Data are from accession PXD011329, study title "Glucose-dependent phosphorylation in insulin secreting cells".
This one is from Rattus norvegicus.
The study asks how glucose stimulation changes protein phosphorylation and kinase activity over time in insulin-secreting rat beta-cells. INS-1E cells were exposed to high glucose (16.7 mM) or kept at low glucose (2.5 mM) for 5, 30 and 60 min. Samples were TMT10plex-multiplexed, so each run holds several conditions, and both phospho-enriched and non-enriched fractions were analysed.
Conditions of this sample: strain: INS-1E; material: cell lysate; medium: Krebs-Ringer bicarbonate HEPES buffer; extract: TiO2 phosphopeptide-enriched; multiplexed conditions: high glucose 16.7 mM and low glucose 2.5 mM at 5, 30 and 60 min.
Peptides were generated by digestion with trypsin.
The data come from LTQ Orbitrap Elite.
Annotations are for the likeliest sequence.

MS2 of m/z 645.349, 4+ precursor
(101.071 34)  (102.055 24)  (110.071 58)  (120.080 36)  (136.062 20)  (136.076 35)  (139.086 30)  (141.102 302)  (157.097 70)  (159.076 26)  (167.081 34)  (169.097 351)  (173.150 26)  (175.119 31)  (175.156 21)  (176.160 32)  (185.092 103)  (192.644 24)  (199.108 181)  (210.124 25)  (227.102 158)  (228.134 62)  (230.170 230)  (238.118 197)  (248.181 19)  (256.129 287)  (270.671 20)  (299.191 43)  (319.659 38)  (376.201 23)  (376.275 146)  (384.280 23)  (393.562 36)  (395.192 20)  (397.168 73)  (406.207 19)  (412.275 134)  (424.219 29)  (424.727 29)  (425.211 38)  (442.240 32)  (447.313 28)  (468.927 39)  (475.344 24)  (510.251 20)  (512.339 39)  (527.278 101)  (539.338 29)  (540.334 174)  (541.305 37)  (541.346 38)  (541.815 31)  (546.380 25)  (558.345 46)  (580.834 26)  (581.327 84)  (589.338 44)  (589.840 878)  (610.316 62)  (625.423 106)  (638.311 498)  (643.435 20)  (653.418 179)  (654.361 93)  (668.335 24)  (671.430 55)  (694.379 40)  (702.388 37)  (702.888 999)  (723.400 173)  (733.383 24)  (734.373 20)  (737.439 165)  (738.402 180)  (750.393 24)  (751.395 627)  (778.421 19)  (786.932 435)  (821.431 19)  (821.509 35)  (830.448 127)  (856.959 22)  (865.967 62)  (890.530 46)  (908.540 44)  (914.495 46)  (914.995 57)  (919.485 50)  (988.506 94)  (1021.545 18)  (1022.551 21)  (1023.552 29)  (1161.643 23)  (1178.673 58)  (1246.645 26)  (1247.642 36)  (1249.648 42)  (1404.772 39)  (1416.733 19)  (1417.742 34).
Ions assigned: 376.275 (y1) | 539.338 (y2) | 737.439 (y4) | 1178.673 (y8) | 589.840 (y8^2+) | 393.562 (y8^3+) | 654.361 (y9^2+) | 1404.772 (y10) | 702.888 (y10^2+) | 468.927 (y10^3+) | 738.402 (y11^2+) | 786.932 (y12^2+) | 830.448 (y13^2+) | 865.967 (y14^2+) | 914.495 (y15^2+) | 397.168 (b1) | 510.251 (b2) | 638.311 (b3) | 751.395 (b4) | 919.485 (b6) | 1161.643 (y8-NH3) | 580.834 (y8-H2O^2+) | 581.327 (y8-NH3^2+) | 694.379 (y10-NH3^2+) | 778.421 (y12-NH3^2+) | 856.959 (y14-H2O^2+) | 412.275 (b2-H3PO4) | 540.334 (b3-H3PO4) | 653.418 (b4-H3PO4) | 733.383 (b4-H2O) | 734.373 (b4-NH3) | 821.509 (b6-H3PO4) | 908.540 (b7-H3PO4) | 988.506 (b7-H2O) | 610.316 (a3) | 723.400 (a4) | 141.102 (internal-PA-CO) | 157.097 (internal-SP-CO) | 159.076 (internal-AS) | 167.081 (internal-SP-H2O) | 169.097 (internal-PA) | 185.092 (internal-SP) | 199.108 (internal-PT) | 227.102 (internal-PE) | 238.118 (internal-PAS-H2O) | 256.129 (internal-PAS) | 395.192 (internal-PAPE) | 424.219 (internal-PASPA) | 442.240 (internal-PSTR) | 668.335 (internal-PEPSTR) | 101.071 (Q immonium) | 102.055 (E immonium) | 136.076 (Y immonium) | 230.170 (whole tag) | 914.995 (y15^2+ iso1)
ID: (+229.16)-S(+79.97)LQLPASPAPEPSTRPTYK(+229.16) [0.99]
Mods: a TMT 6/10/11-plex tag on the N-terminus, phosphorylation on S1 and a TMT 6/10/11-plex tag on K19
Calculated mass: 2577.3609 Da
Share of listed intensity explained: 84%
Bonds covered: 14 of 18
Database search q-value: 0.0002
Taxon: Rattus norvegicus
Order taken from the database: P12-R15, P16-T17